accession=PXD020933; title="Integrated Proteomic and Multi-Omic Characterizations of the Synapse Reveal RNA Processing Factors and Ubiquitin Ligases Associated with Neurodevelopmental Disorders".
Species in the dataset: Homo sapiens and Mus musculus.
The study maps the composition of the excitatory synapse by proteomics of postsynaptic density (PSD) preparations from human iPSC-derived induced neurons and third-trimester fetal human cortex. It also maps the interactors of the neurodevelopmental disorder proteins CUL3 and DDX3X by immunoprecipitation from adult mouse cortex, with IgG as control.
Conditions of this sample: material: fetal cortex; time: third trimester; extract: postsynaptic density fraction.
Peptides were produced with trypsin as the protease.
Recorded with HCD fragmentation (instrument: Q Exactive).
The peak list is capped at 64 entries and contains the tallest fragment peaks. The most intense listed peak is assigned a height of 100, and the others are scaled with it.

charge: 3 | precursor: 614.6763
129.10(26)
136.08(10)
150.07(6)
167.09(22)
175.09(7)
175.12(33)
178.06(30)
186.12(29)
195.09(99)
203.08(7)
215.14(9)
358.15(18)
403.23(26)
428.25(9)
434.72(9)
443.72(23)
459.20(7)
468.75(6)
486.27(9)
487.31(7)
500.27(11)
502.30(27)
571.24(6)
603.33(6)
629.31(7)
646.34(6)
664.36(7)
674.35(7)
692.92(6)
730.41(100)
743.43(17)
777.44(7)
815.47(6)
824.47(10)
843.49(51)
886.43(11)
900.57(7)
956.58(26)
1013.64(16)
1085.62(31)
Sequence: GHYTIGKEIIDLVLDR, probability 0.99
Modifications: none | Calculated mass: 1841.0047 Da | Precursor mass error: +1.3 ppm | Intensity explained: 74% | Bond coverage: 11 of 15 | Measured neutral mass: 1841.007 Da | Residues whose order the peaks leave open: G1-H2, I5-G6, D11-L12, L14-D15
Peak labels:
y1+	175.12
y3+	403.23
y4+	502.30
y6+	730.41
y7+	843.49
y8+	956.58
y9+	1085.62
y14++	824.47
b2+	195.09
b3+	358.15
b4+	459.20
b6+	629.31
b8++	443.72
b9++	500.27
y14-H2O++	815.47
b8-H2O++	434.72
a2+	167.09
internal-GK	186.12
internal-TI	215.14
internal-IGKE	428.25
immonium Y	136.08